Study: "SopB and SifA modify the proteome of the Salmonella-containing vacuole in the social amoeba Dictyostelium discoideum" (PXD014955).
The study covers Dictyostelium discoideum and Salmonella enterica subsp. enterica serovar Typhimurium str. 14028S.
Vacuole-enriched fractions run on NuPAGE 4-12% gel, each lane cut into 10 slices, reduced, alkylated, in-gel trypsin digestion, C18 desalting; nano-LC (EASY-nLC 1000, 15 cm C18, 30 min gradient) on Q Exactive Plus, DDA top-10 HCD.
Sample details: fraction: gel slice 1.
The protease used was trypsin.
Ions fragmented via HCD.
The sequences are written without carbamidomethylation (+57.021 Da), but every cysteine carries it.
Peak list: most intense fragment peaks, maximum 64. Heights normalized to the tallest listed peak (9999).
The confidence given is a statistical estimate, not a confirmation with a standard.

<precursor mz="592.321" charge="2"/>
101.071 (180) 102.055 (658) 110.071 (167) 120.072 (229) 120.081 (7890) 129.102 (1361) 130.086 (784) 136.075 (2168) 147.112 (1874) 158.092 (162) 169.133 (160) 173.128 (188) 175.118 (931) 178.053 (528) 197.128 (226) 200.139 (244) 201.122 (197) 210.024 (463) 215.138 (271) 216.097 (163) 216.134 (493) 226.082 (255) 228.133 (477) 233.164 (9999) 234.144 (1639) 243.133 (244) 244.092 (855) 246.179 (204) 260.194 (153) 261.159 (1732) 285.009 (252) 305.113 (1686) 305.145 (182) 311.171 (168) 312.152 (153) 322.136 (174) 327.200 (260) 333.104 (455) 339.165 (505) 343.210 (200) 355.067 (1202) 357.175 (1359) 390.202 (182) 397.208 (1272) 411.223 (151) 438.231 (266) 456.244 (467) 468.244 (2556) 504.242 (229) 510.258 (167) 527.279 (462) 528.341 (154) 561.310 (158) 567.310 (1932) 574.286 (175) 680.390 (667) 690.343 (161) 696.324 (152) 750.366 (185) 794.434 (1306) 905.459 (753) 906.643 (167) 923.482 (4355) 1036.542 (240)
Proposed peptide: FIENIVAYSK
Certainty: 99%
Formula: C56H86N12O16
Calculated monoisotopic mass: 1182.6285 Da
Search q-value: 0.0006
Protein match: J domain-containing protein (dnajc13, Q54LZ3)
Protein's organism: Dictyostelium discoideum
Observed mass: 1182.627 Da
Stretches of unproven order: F1-I2
Labelled peaks: a2 at 233.164, immonium F at 120.081, y8 at 923.482, y4 at 468.244, immonium Y at 136.075, y5 at 567.310, y1 at 147.112, b2 at 261.159, y2 at 234.144, y1-H2O at 129.102, internal IEN at 357.175, y7 at 794.434, y3 at 397.208, internal EN at 244.092, y1-NH3 at 130.086, y8-H2O at 905.459, y6 at 680.390, immonium E at 102.055, internal IEN-H2O at 339.165, y2-H2O at 216.134, internal NI at 228.133, internal ENIV at 456.244, internal IE-CO at 215.138, internal NIV at 327.200, internal EN-H2O at 226.082, internal IE at 243.133, internal NI-CO at 200.139, b4 at 504.242, b3 at 390.202, internal AYS at 322.136, internal EN-CO at 216.097